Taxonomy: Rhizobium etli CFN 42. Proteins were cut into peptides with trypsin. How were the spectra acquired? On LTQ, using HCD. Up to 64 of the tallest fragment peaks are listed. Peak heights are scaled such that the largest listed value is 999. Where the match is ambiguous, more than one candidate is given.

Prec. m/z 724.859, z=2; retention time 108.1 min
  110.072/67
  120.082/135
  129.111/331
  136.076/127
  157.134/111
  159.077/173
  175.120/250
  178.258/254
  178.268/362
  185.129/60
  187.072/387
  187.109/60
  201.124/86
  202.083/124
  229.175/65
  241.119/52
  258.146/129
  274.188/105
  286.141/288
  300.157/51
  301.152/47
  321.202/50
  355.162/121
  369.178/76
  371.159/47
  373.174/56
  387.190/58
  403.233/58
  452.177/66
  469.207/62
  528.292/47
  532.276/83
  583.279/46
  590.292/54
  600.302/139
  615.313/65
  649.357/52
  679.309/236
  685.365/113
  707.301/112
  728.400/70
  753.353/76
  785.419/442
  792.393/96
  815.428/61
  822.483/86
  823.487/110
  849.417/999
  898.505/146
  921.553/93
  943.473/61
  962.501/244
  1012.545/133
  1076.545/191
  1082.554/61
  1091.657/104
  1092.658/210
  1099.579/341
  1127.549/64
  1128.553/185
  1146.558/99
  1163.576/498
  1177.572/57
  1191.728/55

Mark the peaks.
y7 849.417
y10 1163.576
y7-CH4SO 785.419
b2 187.072
y10-CH4SO 1099.579
b3 286.141
y1 175.120
y8 962.501
y5 679.309
y9 1076.545
a2 159.077
y8-CH4SO 898.505
b6 600.302
y9-CH4SO 1012.545
a3 258.146
internal-SN 202.083
b4-H2O 355.162
y2 274.188
y10-NH3 1146.558
y6 792.393
y4 532.276
y6-CH4SO 728.400
y5-CH4SO 615.313
b5-H2O 469.207
internal-VS 187.109
y3 403.233
b4 373.174
internal-VSN 301.152
b6-NH3 583.279

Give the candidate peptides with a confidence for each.
DAVSNLGLM[+15.9949]EEVR
Confidence: very high, 99%
Alternative assignments: none

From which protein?
Alpha-1,4 glucan phosphorylase (glgP, Q2K488), residues 92 to 104.

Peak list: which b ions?
b2, b3, b4 and b6.

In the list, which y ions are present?
y1, y2, y3, y4, y5, y6, y7, y8, y9 and y10.

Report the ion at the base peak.
The ion at m/z 849.417 is y7, corresponding to the last 7 residues (GLMEEVR), charge 1+.